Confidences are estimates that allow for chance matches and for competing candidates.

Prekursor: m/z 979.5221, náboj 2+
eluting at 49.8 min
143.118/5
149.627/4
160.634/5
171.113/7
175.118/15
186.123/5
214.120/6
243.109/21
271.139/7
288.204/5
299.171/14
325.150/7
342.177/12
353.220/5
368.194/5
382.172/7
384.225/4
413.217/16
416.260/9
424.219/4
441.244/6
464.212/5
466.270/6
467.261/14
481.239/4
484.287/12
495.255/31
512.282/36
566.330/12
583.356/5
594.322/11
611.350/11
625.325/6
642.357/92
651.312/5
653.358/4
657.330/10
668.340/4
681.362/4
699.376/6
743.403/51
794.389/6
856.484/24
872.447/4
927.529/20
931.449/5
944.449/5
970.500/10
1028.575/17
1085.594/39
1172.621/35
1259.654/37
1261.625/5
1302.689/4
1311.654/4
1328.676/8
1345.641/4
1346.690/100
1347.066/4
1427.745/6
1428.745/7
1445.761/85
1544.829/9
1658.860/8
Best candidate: GIQNVVSSSGTALTPEQIR as its M+1 isotope (good)
Modifications: none
Matched intensity: 83%
Interpreted peaks: {"143.118": "a2", "171.113": "b2", "175.118": "y1", "186.123": "NV-CO internal", "214.120": "NV internal", "243.109": "QN internal", "288.204": "y2", "299.171": "b3", "342.177": "QNV internal", "413.217": "b4", "416.260": "y3", "441.244": "QNVV internal", "484.287": "a5", "495.255": "b5-NH3", "512.282": "b5", "583.356": "a6", "594.322": "b6-NH3", "611.350": "b6", "625.325": "y5-NH3", "642.357": "y5", "681.362": "b7-NH3", "743.403": "y6", "856.484": "y7", "872.447": "b9", "927.529": "y8", "970.500": "parent-NH3^2", "1028.575": "y9", "1085.594": "y10", "1172.621": "y11", "1259.654": "y12", "1328.676": "y13-H2O", "1346.690": "y13", "1427.745": "y14-H2O", "1428.745": "y14-NH3", "1445.761": "y14", "1544.829": "y15", "1658.860": "y16"}

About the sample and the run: The sample derives from Maribacter sp. MAR_2009_72. Sample details: strain: MAR_2009_72 (DSM 29384); material: cells; medium: HaHa_100V with 0.3 g/L casamino acids; treatment: galactose; dose: 2 g/L; time: harvest at OD600 0.25. Enzymatic digestion was performed using trypsin. The instrument in this experiment was Q Exactive HF; ions were fragmented by HCD.